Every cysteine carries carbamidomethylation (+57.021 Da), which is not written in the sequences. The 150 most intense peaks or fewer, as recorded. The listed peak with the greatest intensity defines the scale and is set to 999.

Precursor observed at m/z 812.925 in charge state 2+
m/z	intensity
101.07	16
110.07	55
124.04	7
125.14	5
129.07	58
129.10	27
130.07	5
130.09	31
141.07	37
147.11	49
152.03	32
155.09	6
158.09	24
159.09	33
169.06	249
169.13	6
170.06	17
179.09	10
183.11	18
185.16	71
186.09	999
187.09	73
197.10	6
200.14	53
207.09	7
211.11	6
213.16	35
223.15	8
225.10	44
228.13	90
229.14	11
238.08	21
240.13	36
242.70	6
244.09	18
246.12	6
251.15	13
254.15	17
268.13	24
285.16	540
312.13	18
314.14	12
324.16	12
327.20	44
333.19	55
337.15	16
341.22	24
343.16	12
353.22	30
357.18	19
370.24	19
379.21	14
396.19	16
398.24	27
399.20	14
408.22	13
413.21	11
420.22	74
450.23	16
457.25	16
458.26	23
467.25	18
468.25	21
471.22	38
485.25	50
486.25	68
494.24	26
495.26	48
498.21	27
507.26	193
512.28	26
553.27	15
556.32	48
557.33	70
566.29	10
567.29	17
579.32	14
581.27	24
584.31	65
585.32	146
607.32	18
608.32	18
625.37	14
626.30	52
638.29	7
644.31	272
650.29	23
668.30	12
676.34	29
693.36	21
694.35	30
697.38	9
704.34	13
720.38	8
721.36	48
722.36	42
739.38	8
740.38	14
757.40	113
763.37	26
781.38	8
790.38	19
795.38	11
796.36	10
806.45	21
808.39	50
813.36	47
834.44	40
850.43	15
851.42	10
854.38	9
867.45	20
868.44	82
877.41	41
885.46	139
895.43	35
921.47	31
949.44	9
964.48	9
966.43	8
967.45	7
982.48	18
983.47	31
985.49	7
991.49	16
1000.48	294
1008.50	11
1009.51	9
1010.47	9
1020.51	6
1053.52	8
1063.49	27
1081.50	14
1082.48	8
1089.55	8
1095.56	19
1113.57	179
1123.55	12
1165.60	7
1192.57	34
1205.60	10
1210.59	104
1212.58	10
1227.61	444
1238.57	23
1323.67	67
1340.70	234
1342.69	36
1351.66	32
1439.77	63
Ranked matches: {"GQVINLDQLHSSWK": "very high, 99%"}
Formula: C72H113N21O22
Monoisotopic mass: 1623.8369 Da
Explained intensity: 71%
Backbone bonds with an ion: 12 of 13
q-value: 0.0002
Measured neutral mass: 1623.835 Da
Residues the ladder does not order: G1-Q2
Explained peaks: 101.07: imm. Q, 110.07: imm. H, 129.10: y1-H2O, 130.09: y1-NH3, 147.11: y1, 158.09: a2, 159.09: imm. W, 169.06: b2-NH3, 170.06: b2-NH3 iso1, 185.16: internal VI-CO, 186.09: b2, 187.09: b2 iso1, 197.10: internal HS-CO, 200.14: internal QV-CO, 207.09: internal HS-H2O, 213.16: internal VI, 223.15: internal LH-CO, 225.10: internal HS, 228.13: internal QV, 229.14: internal QV iso1, 244.09: internal DQ, 251.15: internal LH, 268.13: b3-NH3, 285.16: b3, 312.13: internal HSS, 327.20: internal VIN, 333.19: y2, 341.22: internal QVI, 343.16: internal NLD, 357.18: internal LDQ, 370.24: a4, 379.21: internal QLH, 398.24: b4, 420.22: y3, 471.22: internal NLDQ, 494.24: internal DQLH, 495.26: b5-NH3, 498.21: internal HSSW, 507.26: y4, 512.28: b5, 625.37: b6, 626.30: y5-H2O, 644.31: y5, 720.38: y12++, 739.38: y6-H2O, 757.40: y6, 851.42: b8-NH3, 867.45: y7-H2O, 885.46: y7, 982.48: y8-H2O, 1000.48: y8, 1095.56: y9-H2O, 1113.57: y9, 1210.59: y10-NH3, 1227.61: y10, 1323.67: y11-NH3, 1340.70: y11, 1439.77: y12

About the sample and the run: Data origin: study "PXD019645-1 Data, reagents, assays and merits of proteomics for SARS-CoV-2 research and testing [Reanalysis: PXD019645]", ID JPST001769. Proteolysis was carried out with trypsin. For these measurements the instrument was Orbitrap Fusion Lumos.